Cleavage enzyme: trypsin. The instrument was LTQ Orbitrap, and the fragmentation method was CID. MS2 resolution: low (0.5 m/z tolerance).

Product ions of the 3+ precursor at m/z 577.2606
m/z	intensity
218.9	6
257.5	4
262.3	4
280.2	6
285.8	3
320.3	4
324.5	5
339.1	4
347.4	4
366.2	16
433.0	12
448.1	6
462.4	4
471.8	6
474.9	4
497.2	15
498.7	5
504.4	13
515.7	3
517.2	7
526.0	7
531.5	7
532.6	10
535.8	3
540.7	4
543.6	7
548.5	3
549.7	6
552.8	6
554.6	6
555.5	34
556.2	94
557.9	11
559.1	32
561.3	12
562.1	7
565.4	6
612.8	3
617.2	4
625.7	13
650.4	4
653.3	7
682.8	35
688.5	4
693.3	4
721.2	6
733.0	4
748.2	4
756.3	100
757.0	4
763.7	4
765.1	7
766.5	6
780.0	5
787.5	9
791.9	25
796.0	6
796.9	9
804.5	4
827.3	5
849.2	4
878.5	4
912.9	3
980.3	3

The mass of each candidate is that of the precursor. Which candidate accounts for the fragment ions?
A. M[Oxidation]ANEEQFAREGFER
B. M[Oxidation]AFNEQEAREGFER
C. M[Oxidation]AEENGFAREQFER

Candidate B.

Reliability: near certain
Fragment matches: 433.0 is y7(2+), 497.2 is y8(2+), 561.3 is y9(2+), 625.7 is y10(2+), 682.8 is y11(2+), 756.3 is y12(2+), 791.9 is y13(2+), 366.2 is b3